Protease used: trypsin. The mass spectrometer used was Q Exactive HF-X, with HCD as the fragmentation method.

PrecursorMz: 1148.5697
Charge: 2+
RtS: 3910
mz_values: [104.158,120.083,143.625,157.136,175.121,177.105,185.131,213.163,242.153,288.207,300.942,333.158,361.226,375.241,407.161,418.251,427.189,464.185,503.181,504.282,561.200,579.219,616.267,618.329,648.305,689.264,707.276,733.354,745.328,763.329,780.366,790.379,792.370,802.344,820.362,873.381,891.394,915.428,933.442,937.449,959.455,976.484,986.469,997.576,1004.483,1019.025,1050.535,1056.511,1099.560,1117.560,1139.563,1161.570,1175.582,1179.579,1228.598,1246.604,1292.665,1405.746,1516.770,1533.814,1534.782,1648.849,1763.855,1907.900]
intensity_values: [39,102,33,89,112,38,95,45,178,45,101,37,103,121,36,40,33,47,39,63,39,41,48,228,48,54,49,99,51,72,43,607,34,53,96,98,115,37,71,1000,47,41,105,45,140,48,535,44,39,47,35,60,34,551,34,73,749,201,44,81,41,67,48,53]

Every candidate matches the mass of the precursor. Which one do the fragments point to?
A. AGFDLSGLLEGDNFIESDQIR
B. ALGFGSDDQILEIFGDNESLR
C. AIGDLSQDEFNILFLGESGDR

Choice B, ALGFGSDDQILEIFGDNESLR. Looking at matched b and y ions, we get 5 for A, 25 for B and 5 for C.

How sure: near certain
Assigned peaks: 120.083 imm F, 157.136 a2, 175.121 y1, 185.131 b2, 242.153 b3, 288.207 y2, 375.241 y3, 407.161 int FGSD, 504.282 y4, 618.329 y5, 648.305 b7, 733.354 y6, 745.328 b8-H2O, 763.329 b8, 790.379 y7, 873.381 b9-H2O, 891.394 b9, 937.449 y8, 976.484 a10, 986.469 b10-H2O, 1004.483 b10, 1050.535 y9, 1056.511 y19(2+), 1099.560 b11-H2O, 1117.560 b11, 1139.563 parent-H2O(2+), 1161.570 y10-H2O, 1179.579 y10, 1228.598 b12-H2O, 1246.604 b12, 1292.665 y11, 1405.746 y12, 1516.770 y13-NH3, 1533.814 y13, 1648.849 y14, 1763.855 y15, 1907.900 y17